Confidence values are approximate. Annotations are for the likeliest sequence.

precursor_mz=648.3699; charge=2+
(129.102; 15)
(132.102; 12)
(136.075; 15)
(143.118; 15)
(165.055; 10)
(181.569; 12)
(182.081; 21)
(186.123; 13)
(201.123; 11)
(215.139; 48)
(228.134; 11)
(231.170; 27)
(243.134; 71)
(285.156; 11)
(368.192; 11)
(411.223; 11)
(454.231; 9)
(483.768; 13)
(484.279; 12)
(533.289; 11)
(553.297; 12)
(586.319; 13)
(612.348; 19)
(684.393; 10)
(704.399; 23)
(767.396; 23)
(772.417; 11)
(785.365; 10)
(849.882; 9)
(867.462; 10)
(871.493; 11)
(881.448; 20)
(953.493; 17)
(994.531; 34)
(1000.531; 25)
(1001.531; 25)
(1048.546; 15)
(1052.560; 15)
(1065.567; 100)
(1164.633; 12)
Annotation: 132.102 y1, 186.123 b2, 231.170 y2, 454.231 internal-PDGLA, 533.289 b11 2+, 553.297 internal-PDGLAV, 612.348 b6, 684.393 y7, 881.448 b9, 994.531 b10, 1048.546 b11-NH3, 1065.567 b11, 1164.633 b12
Proposed sequence: GKAVQQPDGLAVL, probability 99%
Mods: none
Formula: C57H98N16O18
Monoisotopic mass: 1294.7245 Da
Explained intensity: 38%
Source protein: Carbonic anhydrase 2 (CA2, P00918)
Residues: 131-143
Taxon: Homo sapiens
Residues whose order the peaks leave open: G1-K2, A3-Q6, P7-G9

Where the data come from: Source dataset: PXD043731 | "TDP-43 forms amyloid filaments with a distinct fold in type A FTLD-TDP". The sample was sourced from Homo sapiens. enzyme=chymotrypsin. MS/MS on Orbitrap Eclipse, fragmentation by HCD.